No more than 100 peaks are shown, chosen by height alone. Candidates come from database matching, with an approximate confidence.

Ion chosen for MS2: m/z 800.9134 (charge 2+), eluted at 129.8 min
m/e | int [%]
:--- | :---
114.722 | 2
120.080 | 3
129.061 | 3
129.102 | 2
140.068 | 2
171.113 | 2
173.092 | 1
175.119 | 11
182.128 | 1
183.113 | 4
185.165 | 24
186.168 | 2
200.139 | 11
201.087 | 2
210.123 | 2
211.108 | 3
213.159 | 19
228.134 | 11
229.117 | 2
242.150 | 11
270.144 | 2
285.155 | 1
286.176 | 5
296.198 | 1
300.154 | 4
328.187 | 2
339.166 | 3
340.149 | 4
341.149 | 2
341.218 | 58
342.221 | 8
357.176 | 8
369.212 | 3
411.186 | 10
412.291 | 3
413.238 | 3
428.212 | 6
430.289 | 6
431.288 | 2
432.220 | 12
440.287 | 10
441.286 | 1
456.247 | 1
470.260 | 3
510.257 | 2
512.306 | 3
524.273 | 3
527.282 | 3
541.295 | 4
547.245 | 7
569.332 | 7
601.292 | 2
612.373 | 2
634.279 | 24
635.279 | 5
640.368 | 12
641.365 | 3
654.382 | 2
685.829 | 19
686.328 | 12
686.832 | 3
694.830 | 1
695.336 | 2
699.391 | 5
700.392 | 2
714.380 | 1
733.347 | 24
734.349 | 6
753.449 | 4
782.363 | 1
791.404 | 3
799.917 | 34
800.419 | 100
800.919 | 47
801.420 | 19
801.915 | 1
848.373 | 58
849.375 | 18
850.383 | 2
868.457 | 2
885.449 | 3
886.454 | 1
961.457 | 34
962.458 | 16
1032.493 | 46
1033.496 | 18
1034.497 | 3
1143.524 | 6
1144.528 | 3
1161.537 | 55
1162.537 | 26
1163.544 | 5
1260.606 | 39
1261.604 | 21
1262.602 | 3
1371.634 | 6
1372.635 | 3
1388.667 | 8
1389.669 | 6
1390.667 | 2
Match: VIQVEAIDVSDQER 99%
Modifications: none
Chemical formula: C67H113N19O26
Monoisotopic mass: 1599.8104 Da
Error: +1.1 ppm
Intensity explained: 71%
Stretches of unproven order: V1-I2, Q12-E13
Peak annotations:
- y1, 175.119
- y3, 432.220
- y4, 547.245
- y5, 634.279
- y6, 733.347
- y7, 848.373
- y8, 961.457
- y9, 1032.493
- y10, 1161.537
- y11, 1260.606
- y12, 1388.667
- y12++, 694.830
- b2, 213.159
- b3, 341.218
- b4, 440.287
- b5, 569.332
- b6, 640.368
- b7, 753.449
- y10-H2O, 1143.524
- y12-NH3, 1371.634
- y12-H2O++, 685.829
- a2, 185.165
- a4, 412.291
- a6, 612.373
- int EA-CO, 173.092
- int QV-CO, 200.139
- int EA, 201.087
- int VE-H2O, 211.108
- int QV, 228.134
- int VE, 229.117
- int IQ, 242.150
- int VEA, 300.154
- int IDV, 328.187
- int QVE-H2O, 339.166
- int QVE, 357.176
- int VEAI, 413.238
- int QVEA, 428.212
- int IQVE, 470.260
- a2 iso1, 186.168
- b3 iso1, 342.221
- b4 iso1, 441.286
- y5 iso1, 635.279
- y12-H2O++ iso1, 686.328
- y12-H2O++ iso2, 686.832
- y6 iso1, 734.349
- y7 iso1, 849.375
- y7 iso2, 850.383
- y8 iso1, 962.458
- y9 iso1, 1033.496
- y9 iso2, 1034.497
- y10-H2O iso1, 1144.528
- y10 iso1, 1162.537
- y10 iso2, 1163.544
- y11 iso1, 1261.604
- y11 iso2, 1262.602
- y12-NH3 iso1, 1372.635
- y12 iso1, 1389.669
- y12 iso2, 1390.667

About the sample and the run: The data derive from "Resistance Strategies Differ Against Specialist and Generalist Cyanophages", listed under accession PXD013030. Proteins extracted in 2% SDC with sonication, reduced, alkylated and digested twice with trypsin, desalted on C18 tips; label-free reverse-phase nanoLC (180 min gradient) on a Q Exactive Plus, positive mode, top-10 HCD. Experimental condition: organism: Synechococcus; treatment: uninfected. Proteolysis: trypsin. Fragmentation type: HCD.